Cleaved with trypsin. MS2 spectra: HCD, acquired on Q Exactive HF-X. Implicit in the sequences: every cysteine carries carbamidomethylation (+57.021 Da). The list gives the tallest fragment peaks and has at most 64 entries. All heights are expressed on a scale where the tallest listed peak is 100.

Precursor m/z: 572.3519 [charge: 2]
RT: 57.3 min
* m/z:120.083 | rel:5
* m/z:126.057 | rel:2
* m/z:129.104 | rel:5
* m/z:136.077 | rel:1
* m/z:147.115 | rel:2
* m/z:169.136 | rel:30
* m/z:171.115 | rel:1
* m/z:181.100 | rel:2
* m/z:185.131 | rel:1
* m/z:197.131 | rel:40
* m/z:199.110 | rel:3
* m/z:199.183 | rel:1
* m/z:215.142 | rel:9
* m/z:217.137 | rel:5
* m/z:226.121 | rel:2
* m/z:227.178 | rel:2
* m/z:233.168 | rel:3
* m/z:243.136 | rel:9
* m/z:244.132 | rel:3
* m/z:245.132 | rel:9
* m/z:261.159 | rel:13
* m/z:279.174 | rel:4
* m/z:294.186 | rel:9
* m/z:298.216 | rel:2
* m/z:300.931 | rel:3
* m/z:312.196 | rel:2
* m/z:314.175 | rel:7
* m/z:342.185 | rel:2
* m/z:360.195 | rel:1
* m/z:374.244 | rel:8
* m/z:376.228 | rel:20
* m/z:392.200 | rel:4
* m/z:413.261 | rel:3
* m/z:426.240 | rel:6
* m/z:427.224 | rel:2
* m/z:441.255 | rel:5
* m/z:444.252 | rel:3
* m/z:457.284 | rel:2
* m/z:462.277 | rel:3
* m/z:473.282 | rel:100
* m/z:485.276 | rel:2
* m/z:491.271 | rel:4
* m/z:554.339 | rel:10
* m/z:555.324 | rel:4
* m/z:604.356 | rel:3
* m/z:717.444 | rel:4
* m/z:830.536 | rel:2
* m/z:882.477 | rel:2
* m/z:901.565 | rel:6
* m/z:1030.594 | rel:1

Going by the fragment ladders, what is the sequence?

Precursor record: m/z 572.3519 | charge 2+ | neutral mass 1142.689 Da.

y ladder (C-terminus first), start = water + proton (19.018):
y1 147.115: +128.097 = K
y2 261.159: +114.044 = N
y3 392.200: +131.041 = M
y4 491.271: +99.071 = V
y5 604.356: +113.085 = L/I
y6 717.444: +113.088 = L/I
y8 901.565: +184.121 = possibly A + L/I
Gap between the last y ion and the whole peptide (MH+): 242.13 = possibly E + L/I, or K + N

The b series is read from the N-terminus and starts from a proton (1.007):
b2 243.136: +242.129 = possibly E + L/I, or K + N
b3 314.175: +71.039 = A

Joining the ladders at b 314.175 and y 717.444: 113.08 = L/I

So far the sequence reads [gap 242.129]ALLLVMNK, with masses in place of the unread parts. L is written for L/I.

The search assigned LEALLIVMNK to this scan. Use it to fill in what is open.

- LE: calculated 242.127, observed 242.129
Total: 1142.673 Da calculated, 1142.689 Da from the precursor.

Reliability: 0.99
Ions assigned: 129.104 (y1-H2O); 147.115 (y1); 215.142 (a2); 243.136 (b2); 244.132 (y2-NH3); 261.159 (y2); 314.175 (b3); 392.200 (y3); 491.271 (y4); 604.356 (y5); 717.444 (y6); 901.565 (y8)